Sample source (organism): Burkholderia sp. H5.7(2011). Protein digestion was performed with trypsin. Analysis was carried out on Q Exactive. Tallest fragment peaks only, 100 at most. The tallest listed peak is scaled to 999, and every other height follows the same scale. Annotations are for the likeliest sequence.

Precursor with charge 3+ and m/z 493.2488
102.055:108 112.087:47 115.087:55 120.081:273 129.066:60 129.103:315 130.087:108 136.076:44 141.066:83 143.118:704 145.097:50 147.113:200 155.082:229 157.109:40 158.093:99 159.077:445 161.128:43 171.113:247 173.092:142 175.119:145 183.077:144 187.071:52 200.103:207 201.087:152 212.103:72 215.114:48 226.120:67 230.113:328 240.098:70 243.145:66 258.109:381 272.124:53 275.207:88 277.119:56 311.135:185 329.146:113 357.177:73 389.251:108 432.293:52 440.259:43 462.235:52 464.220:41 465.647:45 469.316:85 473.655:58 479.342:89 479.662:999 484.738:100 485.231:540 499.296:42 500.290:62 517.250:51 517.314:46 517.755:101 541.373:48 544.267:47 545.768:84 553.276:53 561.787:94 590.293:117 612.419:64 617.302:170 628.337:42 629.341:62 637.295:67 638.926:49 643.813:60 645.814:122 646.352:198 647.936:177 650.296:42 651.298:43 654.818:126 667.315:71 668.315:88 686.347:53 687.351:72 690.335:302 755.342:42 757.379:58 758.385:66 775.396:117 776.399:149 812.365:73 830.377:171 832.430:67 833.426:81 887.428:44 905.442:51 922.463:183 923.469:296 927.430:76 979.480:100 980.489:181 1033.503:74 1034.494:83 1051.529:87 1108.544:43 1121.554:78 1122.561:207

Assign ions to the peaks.
102.055: imm(E), 120.081: imm(F), 129.103: y1-H2O, 130.087: y1-NH3, 143.118: a2, 147.113: y1, 171.113: b2, 275.207: y2, 311.135: int(AE(cam)A-H2O), 329.146: int(AE(cam)A), 357.177: b3, 389.251: y3, 499.296: y4-H2O, 517.250: y8-NH3++, 517.314: y4, 628.337: y5-H2O, 646.352: y5, 757.379: y6-H2O, 775.396: y6, 905.442: y7-NH3, 922.463: y7, 1033.503: y8-NH3, 1121.554: y9

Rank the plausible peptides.
VAE(cam)AQFEEQNKK
Probability: 85%
Competing matches: (cam)-VAEAQFEEQNKK, 5%
These differ only in where the modification sits.

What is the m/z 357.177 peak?
The signal at m/z 357.177 corresponds to b3, namely the first 3 residues (VAE), charge 1+.

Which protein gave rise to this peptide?
Phasin (PHA-granule associated protein) (VL15_23155, A0A0J5WHF0, Burkholderia cepacia), residues 101 to 112 (not unique: other genes encoding it, 4).

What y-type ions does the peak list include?
y1, y2, y3, y4, y5, y6, y7 and y9.

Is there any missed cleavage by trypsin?
1: after K11.